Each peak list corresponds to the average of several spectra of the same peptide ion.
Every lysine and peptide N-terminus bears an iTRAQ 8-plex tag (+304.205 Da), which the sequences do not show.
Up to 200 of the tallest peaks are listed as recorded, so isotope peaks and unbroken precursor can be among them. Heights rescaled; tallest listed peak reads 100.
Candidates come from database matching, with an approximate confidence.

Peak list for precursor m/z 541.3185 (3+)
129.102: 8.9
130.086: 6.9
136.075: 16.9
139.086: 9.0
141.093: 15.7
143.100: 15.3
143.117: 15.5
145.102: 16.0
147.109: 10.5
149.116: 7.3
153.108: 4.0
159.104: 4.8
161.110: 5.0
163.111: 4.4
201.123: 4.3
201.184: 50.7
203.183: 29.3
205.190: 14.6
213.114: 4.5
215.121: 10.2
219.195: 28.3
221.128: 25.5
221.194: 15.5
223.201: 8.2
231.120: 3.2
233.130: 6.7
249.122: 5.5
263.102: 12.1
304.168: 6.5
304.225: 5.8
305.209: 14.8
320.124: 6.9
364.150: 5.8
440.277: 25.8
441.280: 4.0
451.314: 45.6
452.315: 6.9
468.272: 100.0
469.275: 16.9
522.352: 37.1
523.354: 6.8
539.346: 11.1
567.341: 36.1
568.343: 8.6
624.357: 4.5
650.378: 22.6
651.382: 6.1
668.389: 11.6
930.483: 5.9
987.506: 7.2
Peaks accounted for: 451.314 y1 | 522.352 y2 | 468.272 b1 | 567.341 b2 | 668.389 b3 | 930.483 b5 | 987.506 b6 | 650.378 b3-H2O | 440.277 a1 | 539.346 a2 | 201.123 internal-VT | 221.128 internal-TF-CO | 249.122 internal-TF | 263.102 internal-FD | 320.124 internal-FDG | 364.150 internal-TFD | 136.075 immonium Y | 305.209 cleaved tag | 441.280 a1 13C | 452.315 y1 13C | 469.275 b1 13C | 523.354 y2 13C | 568.343 b2 13C | 651.382 b3-H2O 13C
Peptide: YVTFDGLAK (secure, 99%)
Modified residues: only the fixed ones; Calculated monoisotopic mass: 1620.9337 Da; Taxon: Arabidopsis thaliana; Stretches of unproven order: F4-D5

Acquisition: The material is from Arabidopsis thaliana. Fragmentation used: HCD.